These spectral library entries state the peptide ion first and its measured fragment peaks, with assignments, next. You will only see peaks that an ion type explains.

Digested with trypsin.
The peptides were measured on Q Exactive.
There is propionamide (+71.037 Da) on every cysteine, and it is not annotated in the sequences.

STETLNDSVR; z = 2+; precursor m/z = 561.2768
m/z:102.056 int:351 ion:imm E
m/z:161.092 int:762 ion:a(2)
m/z:169.098 int:77 ion:internal SV-H2O
m/z:171.077 int:784 ion:b(2)-H2O
m/z:175.120 int:491 ion:y(1)
m/z:187.108 int:239 ion:internal SV
m/z:189.087 int:591 ion:b(2)
m/z:200.140 int:135 ion:internal LN-CO
m/z:203.103 int:218 ion:internal TE-CO
m/z:213.087 int:271 ion:internal TE-H2O
m/z:228.135 int:119 ion:internal LN
m/z:231.098 int:212 ion:internal TE
m/z:274.188 int:84 ion:y(2)
m/z:300.119 int:297 ion:b(3)-H2O
m/z:361.220 int:479 ion:y(3)
m/z:401.166 int:169 ion:b(4)-H2O
m/z:476.248 int:271 ion:y(4)
m/z:573.260 int:150 ion:y(5)-NH3
m/z:590.290 int:900 ion:y(5)
m/z:703.375 int:647 ion:y(6)
m/z:786.413 int:103 ion:y(7)-H2O
m/z:804.422 int:999 ion:y(7)
m/z:915.454 int:251 ion:y(8)-H2O
m/z:933.466 int:729 ion:y(8)
Certainty: near certain